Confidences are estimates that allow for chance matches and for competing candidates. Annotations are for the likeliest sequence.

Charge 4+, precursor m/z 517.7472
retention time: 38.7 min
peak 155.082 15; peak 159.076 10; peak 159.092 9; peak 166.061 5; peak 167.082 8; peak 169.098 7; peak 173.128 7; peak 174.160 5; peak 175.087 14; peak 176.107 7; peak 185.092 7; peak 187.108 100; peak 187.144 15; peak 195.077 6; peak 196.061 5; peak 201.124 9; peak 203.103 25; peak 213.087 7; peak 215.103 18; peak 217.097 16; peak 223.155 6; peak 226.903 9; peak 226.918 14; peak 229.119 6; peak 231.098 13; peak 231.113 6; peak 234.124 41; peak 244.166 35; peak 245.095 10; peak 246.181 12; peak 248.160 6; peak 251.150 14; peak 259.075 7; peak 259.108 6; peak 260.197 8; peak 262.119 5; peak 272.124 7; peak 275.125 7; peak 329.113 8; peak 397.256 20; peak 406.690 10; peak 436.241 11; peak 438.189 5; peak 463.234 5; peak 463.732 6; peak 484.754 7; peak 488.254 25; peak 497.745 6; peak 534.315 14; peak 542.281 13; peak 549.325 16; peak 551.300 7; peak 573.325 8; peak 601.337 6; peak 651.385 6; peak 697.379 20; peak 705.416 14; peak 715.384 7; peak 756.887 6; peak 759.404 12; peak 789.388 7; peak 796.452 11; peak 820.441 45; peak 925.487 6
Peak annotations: 260.197: y2; 397.256: y3; 534.315: y4; 697.379: y5; 796.452: y6; 925.487: y7; 542.281: y9^2; 262.119: b2; 245.095: b2-17; 234.124: a2
Proposed sequence: NFTEAM[Oxidation]KM[Oxidation]GTEVYHHLK, probability 99%
Elemental formula: C90H138N24O28S2
Calculated monoisotopic mass: 2066.9554 Da
Explained intensity: 18%
Bonds covered: 8 of 16
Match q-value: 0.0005
Protein match: Enolase (O02654)
Measured neutral mass: 2066.960 Da
Residues the ladder does not order: N1-F2, T3-M8, G9-T10, L16-K17

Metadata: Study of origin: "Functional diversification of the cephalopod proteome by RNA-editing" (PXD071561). The material is from Doryteuthis pealeii. Proteins were proteolysed with trypsin. Peptides were fragmented with HCD and the spectra were recorded on Orbitrap Exploris 480.